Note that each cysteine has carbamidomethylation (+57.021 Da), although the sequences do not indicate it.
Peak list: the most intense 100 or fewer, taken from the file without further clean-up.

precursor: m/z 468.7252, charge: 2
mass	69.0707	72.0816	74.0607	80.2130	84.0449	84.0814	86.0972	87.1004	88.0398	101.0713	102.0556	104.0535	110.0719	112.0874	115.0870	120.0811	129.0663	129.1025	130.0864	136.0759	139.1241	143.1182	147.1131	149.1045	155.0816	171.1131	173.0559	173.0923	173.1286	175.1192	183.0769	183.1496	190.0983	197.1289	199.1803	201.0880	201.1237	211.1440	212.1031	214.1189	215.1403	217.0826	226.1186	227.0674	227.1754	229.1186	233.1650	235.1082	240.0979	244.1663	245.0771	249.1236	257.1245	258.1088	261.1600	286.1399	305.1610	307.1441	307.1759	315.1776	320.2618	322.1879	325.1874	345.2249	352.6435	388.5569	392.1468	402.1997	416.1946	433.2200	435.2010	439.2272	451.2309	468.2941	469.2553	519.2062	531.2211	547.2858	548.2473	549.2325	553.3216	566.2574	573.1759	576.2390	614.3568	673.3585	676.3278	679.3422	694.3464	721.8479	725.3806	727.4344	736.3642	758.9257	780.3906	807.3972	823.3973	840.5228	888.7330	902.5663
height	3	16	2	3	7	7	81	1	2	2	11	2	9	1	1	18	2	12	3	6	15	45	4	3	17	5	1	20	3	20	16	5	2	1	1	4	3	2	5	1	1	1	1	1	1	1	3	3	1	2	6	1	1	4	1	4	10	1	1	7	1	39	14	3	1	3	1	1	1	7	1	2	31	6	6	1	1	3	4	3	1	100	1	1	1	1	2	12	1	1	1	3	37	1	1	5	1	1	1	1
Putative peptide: EAGIDEFR, very high, 99%
Molecular formula: C40H61N11O15 | Monoisotopic mass: 935.4349 Da | Error: +1.1 ppm | Intensity explained: 71% | Bond coverage: 7 of 7 | Protein: ABC transporter, solute-binding protein (FUT82_03370, A0A0B7GUR3) | Position in protein: 543-550 | Neutral mass: 935.436 Da | Order not fixed by the main ion series: none
Peak annotations: 84.0449: imm E-H2O; 86.0972: imm L/I; 87.1004: imm L/I isotope; 88.0398: imm D; 101.0713: internal-AG-CO; 102.0556: a1; 112.0874: imm R-NH3; 120.0811: imm F; 129.0663: internal-AG; 143.1182: internal-GI-CO; 171.1131: internal-GI; 173.0923: a2; 175.1192: y1; 183.0769: b2-H2O; 201.0880: b2; 201.1237: internal-ID-CO; 217.0826: internal-DE-CO; 227.0674: internal-DE-H2O; 229.1186: internal-ID; 240.0979: b3-H2O; 245.0771: internal-DE; 258.1088: b3; 286.1399: internal-GID; 305.1610: y2-NH3; 322.1879: y2; 392.1468: internal-DEF; 433.2200: y3-H2O; 451.2309: y3; 548.2473: y4-H2O; 549.2325: y4-NH3; 566.2574: y4; 679.3422: y5; 736.3642: y6; 807.3972: y7

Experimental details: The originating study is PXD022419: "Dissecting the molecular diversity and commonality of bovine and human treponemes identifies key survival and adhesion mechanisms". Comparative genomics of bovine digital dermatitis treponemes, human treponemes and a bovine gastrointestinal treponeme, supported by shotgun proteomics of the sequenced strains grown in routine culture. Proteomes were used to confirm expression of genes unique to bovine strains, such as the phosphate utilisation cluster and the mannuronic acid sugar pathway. Cleaved with trypsin. Instrument = Q Exactive.